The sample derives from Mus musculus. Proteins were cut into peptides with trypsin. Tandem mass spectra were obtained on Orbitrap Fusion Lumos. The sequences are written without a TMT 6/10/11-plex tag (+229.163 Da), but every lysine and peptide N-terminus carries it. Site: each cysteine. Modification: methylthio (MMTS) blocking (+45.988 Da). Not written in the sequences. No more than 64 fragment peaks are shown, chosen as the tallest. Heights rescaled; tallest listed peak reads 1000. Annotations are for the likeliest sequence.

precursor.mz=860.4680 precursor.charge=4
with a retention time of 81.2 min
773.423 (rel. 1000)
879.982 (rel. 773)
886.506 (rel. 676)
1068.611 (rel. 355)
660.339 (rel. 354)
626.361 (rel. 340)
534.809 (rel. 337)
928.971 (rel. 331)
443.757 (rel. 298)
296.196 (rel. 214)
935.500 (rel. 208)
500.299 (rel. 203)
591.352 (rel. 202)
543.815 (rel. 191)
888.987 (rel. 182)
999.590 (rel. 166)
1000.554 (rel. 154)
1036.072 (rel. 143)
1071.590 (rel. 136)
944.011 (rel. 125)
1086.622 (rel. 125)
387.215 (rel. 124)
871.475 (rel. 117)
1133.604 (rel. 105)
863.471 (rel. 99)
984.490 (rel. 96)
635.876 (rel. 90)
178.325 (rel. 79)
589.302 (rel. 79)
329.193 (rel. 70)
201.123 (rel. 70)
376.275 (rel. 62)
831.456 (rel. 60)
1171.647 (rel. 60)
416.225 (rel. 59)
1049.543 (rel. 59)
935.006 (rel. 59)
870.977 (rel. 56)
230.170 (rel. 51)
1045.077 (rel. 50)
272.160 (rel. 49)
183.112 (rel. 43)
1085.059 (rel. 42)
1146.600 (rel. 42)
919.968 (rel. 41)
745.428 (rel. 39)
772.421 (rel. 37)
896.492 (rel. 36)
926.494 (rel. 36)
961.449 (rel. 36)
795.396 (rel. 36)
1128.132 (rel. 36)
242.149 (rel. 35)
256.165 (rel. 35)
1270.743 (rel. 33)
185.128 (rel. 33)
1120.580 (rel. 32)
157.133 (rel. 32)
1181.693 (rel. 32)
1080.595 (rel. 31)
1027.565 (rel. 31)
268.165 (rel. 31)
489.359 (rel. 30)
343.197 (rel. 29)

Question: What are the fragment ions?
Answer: [(773.423, "b(5)"), (879.982, "y(18)-H3PO4(2+)"), (886.506, "b(6)"), (1068.611, "b(8)-H2O"), (660.339, "b(4)"), (626.361, "y(6)"), (928.971, "y(18)(2+)"), (999.590, "b(7)"), (1000.554, "y(20)-H3PO4(2+)"), (1036.072, "y(21)-H3PO4(2+)"), (1071.590, "y(22)-H3PO4(2+)"), (944.011, "y(19)-H3PO4(2+)"), (1086.622, "b(8)"), (863.471, "y(9)-H3PO4"), (984.490, "y(19)-NH3(2+)"), (589.302, "b(3)"), (329.193, "y(3)"), (201.123, "internal-IS"), (831.456, "y(17)-H3PO4(2+)"), (1171.647, "y(24)-H3PO4(2+)"), (416.225, "y(4)"), (1049.543, "y(20)(2+)"), (230.170, "cleaved tag"), (272.160, "internal-SLA"), (183.112, "internal-IS-H2O"), (1085.059, "y(21)(2+)"), (919.968, "y(18)-H2O(2+)"), (745.428, "a(5)"), (961.449, "y(9)"), (795.396, "y(15)(2+)"), (1128.132, "y(23)-H3PO4(2+)"), (242.149, "internal-LQ"), (256.165, "internal-LAA"), (1270.743, "b(10)"), (185.128, "internal-AI"), (1120.580, "y(22)(2+)"), (157.133, "internal-AI-CO"), (1181.693, "b(9)-H2O"), (268.165, "internal-PGL"), (343.197, "internal-LTQ")]

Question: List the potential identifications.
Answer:
* TEEAILISLAALQPGLTQVGSRPAS(ph)PLSGPR 98%

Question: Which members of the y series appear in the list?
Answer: y3, y4, y6, y9, y15, y18, y20, y21 and y22.

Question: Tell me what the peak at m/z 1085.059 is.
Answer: The peak at m/z 1085.059 is the ion y(21)(2+), which here means the last 21 residues (ALQPGLTQVGSRPASPLSGPR), charge 2+.